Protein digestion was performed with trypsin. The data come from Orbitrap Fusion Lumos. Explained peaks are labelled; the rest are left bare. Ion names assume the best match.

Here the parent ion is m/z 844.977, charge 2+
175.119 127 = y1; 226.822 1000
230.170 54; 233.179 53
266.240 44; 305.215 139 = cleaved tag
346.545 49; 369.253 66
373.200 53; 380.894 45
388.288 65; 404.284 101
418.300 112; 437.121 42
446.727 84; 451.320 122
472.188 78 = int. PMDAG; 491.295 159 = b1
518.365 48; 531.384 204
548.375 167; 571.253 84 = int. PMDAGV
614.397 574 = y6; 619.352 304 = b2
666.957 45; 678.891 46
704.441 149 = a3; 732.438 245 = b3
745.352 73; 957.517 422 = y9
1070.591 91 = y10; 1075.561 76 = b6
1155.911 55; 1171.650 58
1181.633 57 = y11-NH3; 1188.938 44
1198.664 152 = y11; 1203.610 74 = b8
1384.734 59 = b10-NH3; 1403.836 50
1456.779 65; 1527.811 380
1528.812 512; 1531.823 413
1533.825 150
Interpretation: [TMTpro]-WQIPMDAGVVLR (99%)
Elemental formula: C71[13C]7H126N18[15N]2O19S; Monoisotopic mass: 1687.9404 Da; Explained intensity: 40%; Backbone bonds with an ion: 6 of 11; Precursor neutral mass: 1687.939 Da